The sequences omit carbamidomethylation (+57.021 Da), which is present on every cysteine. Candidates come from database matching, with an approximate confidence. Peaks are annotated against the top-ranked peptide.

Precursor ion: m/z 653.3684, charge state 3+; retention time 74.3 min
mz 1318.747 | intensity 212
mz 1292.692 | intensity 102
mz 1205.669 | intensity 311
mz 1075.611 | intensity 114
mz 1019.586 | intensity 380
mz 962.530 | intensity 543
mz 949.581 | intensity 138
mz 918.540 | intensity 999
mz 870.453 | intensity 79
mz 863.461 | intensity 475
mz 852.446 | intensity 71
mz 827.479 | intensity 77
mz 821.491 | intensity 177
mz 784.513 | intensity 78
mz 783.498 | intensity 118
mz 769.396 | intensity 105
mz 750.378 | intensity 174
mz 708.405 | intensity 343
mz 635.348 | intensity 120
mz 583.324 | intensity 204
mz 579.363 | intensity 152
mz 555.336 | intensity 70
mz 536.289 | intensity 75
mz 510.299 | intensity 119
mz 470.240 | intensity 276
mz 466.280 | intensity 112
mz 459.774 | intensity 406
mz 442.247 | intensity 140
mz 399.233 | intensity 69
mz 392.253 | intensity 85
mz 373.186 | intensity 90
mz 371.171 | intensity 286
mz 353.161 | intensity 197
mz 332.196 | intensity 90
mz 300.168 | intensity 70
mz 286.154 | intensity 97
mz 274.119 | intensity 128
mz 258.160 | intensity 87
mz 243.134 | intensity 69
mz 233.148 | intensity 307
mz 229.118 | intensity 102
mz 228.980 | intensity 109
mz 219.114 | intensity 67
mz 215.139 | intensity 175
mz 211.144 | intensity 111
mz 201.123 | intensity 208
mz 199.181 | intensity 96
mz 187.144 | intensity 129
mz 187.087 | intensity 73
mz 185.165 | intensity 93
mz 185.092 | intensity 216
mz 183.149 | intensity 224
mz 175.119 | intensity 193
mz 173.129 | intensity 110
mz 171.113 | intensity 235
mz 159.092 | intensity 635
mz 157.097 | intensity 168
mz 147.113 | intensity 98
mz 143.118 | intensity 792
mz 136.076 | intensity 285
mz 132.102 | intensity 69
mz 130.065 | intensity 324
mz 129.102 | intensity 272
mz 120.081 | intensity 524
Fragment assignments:
| m/z | ion |
|---|---|
| 175.119 | y(1) +R |
| 466.280 | y(3) +YK |
| 579.363 | y(4) +I |
| 708.405 | y(5) +E |
| 821.491 | y(6) +L |
| 918.540 | y(7) +P |
| 459.774 | y(7)(2+) |
| 1019.586 | y(8) +T |
| 510.299 | y(8)(2+) |
| 1205.669 | y(9) +W |
| 1318.747 | y(10) +L |
| 171.113 | b(2) +AV |
| 143.118 | a(2) |
| 157.097 | int PS-CO |
| 183.149 | int PL-CO |
| 185.092 | int PS |
| 211.144 | int PL |
| 215.139 | int LE-CO |
| 243.134 | int LE |
| 258.160 | int WV-CO |
| 274.119 | int SW |
| 286.154 | int WV |
| 353.161 | int PSW-H2O |
| 371.171 | int PSW |
| 373.186 | int SWV |
| 470.240 | int VPSW |
| 583.324 | int PSWVL |
| 136.076 | immonium Y |
| 159.092 | immonium W |
Peptide: AVPSWVLWTPLEIYKR (0.99)
Modifications: none
Molecular formula: C96H144N22O22
Calculated monoisotopic mass: 1957.0826 Da
Mass error: +0.4 ppm
Neutral mass: 1957.083 Da
Order not fixed by the main ion series: A1-V2, P3-V6, Y14-K15

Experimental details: The sample: organism: Metallosphaera javensis; material: whole cells; treatment: none (host monoculture). Protein cleavage by trypsin. Peptides were fragmented with HCD and the spectra were recorded on Orbitrap Exploris 480.